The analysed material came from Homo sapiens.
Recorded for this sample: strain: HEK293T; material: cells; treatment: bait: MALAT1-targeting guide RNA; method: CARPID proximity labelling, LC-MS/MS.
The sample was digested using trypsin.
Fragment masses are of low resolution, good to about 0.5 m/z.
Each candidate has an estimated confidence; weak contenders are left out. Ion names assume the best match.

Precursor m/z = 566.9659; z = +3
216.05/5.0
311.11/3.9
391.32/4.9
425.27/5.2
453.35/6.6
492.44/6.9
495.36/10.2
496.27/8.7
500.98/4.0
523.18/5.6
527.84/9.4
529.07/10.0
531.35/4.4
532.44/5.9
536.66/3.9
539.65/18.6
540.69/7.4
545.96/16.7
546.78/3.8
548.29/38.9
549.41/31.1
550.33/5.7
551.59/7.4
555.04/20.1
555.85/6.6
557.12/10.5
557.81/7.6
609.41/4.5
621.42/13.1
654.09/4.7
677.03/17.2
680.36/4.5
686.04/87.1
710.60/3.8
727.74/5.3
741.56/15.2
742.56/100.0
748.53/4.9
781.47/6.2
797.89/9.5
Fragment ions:
425.27: y(3)
609.41: y(5)
680.36: y(6)
781.47: y(7)
391.32: y(7)^2+
548.29: y(10)^2+
621.42: y(11)^2+
686.04: y(12)^2+
742.56: y(13)^2+
495.36: y(13)^3+
529.07: y(14)^3+
216.05: b(2)
545.96: b(10)^2+
677.03: y(12)-H2O^2+
311.11: b(3)-H2O
ID: NTIEM(+15.99)Q(+0.98)AITALAHLR
Confidence: strong
PTMs: oxidation on M5 and deamidation on Q6
Formula: C72H123N21O24S
Precursor mass error: -0.7 ppm
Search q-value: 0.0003
Neutral mass: 1697.876 Da